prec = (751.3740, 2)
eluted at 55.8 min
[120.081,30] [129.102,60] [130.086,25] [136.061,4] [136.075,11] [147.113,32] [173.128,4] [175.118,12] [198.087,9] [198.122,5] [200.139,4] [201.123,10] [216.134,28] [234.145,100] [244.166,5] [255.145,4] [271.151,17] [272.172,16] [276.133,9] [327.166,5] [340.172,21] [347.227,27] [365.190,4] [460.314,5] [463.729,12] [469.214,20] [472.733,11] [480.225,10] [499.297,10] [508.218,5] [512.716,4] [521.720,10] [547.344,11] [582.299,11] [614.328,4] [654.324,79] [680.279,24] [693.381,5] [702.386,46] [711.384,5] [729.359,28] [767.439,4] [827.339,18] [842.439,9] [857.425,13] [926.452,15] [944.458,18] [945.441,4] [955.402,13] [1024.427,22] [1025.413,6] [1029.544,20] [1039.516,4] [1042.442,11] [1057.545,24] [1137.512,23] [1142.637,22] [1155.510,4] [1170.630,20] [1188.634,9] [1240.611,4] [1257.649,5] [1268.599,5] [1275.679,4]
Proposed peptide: RNS[+79.9663]ELFQSLISK
Confidence in the match: almost certain, 99%
Chemical formula: C62H105N18O23P
Calculated mass: 1500.7338 Da
Mass error: -0.2 ppm
Bond coverage: 8 of 11
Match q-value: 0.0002
Precursor neutral mass: 1500.733 Da
Peak annotations: 147.113 = y1, 234.145 = y2, 347.227 = y3, 460.314 = y4, 547.344 = y5, 271.151 = b2, 680.279 = b5, 827.339 = b6, 955.402 = b7, 1042.442 = b8, 521.720 = b8++, 1155.510 = b9, 1268.599 = b10, 129.102 = y1-H2O, 130.086 = y1-NH3, 216.134 = y2-H2O, 340.172 = b3-H3PO4, 469.214 = b4-H3PO4, 582.299 = b5-H3PO4, 729.359 = b6-H3PO4, 365.190 = b6-H3PO4++, 857.425 = b7-H3PO4, 944.458 = b8-H3PO4, 1024.427 = b8-H2O, 1025.413 = b8-NH3, 472.733 = b8-H3PO4++, 512.716 = b8-H2O++, 1057.545 = b9-H3PO4, 1137.512 = b9-H2O, 1170.630 = b10-H3PO4, 1257.649 = b11-H3PO4, 1240.611 = a10, 702.386 = p-H3PO4++, 173.128 = internal SL-CO, 201.123 = internal SL, 276.133 = internal FQ, 120.081 = imm F

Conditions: Sample species: Mus musculus. The sample: extract: phosphopeptides (titanium dioxide enrichment). The digest was prepared with trypsin. Data acquired on Q Exactive.